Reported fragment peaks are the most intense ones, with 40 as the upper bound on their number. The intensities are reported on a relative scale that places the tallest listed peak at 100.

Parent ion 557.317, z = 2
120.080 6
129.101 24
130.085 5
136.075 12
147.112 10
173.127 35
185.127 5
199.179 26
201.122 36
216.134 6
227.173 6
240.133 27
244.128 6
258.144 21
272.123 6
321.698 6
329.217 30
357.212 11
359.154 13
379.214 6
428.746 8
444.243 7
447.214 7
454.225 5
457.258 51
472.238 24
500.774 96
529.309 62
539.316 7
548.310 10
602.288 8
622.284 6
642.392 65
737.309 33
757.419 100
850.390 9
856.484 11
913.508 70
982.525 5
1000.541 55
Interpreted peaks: 147.11 y1 +K; 529.31 y4 +PRE; 642.39 y5 +L; 321.70 y5^2; 757.42 y6 +D; 379.21 y6^2; 856.48 y7 +V; 428.75 y7^2; 913.51 y8 +G; 457.26 y8^2; 1000.54 y9 +S; 500.77 y9^2; 201.12 b2 +IS; 258.14 b3 +G; 357.21 b4 +V; 472.24 b5 +D; 129.10 y1-18; 130.09 y1-17; 982.53 y9-18; 240.13 b3-18; 454.23 b5-18; 173.13 a2; 329.22 a4; 444.24 a5; 548.31 precursor-18^2; 244.13 internal SGV; 272.12 internal GVD; 359.15 internal SGVD
Proposed peptide: ISGVDLPREK
Match confidence: 0.99
Modifications: none | Formula: C48H84N14O16 | Calculated monoisotopic mass: 1112.6190 Da | Explained intensity: 86% | Cleavages seen: 7 of 9 | Precursor neutral mass: 1112.619 Da

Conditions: Experimental condition: material: cell lysate; treatment: vehicle (DMSO); time: 4 h. The proteins had been digested by trypsin. MS instrument: Orbitrap Fusion.